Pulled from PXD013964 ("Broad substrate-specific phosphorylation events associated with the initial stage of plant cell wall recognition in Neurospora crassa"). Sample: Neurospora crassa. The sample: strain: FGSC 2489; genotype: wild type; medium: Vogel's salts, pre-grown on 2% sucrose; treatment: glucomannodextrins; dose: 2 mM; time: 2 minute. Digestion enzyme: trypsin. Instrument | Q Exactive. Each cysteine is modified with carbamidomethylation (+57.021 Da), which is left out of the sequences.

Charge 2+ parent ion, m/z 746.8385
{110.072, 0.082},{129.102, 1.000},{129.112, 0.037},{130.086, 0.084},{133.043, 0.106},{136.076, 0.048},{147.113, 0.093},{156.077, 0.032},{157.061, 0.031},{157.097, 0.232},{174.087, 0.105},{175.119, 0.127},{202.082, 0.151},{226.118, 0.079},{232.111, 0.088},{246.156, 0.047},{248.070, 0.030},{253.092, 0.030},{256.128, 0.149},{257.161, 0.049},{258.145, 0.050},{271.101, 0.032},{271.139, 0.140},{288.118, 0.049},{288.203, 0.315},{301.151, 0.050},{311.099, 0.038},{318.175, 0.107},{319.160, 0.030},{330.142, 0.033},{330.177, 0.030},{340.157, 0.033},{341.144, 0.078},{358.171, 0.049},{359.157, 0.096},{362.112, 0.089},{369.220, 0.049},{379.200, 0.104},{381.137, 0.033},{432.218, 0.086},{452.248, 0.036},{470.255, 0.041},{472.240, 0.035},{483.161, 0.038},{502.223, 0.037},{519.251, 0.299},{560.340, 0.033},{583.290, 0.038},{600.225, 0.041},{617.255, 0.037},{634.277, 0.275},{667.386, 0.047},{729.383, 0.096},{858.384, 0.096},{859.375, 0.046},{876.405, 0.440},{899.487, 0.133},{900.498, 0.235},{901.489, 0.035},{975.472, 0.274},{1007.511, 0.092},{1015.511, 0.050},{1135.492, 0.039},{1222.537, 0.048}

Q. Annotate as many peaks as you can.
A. {"147.113": "y1", "318.175": "y3", "432.218": "y4", "519.251": "y5", "634.277": "y6", "876.405": "y8", "975.472": "y9", "1135.492": "y10", "1222.537": "y11", "157.097": "b2", "271.139": "b3", "358.171": "b4", "130.086": "y1-NH3", "301.151": "y3-NH3", "502.223": "y5-NH3", "617.255": "y6-NH3", "858.384": "y8-H2O", "859.375": "y8-NH3", "340.157": "b4-H2O", "341.144": "b4-NH3", "129.102": "a2", "330.177": "a4", "174.087": "int(NS-CO)", "202.082": "int(NS)", "248.070": "int(SC)", "362.112": "int(NSC)", "133.043": "immonium C(cam)"}

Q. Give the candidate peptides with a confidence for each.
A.
  GVNSCVELDSNGNK, probability 0.99

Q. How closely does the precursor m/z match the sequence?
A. m/z calculated: 746.8385. Resulting error: +0.1 ppm.

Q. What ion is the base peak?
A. m/z 129.102 is a2: the first 2 residues (GV), charge 1+, minus CO.

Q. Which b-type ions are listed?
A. b2, b3 and b4.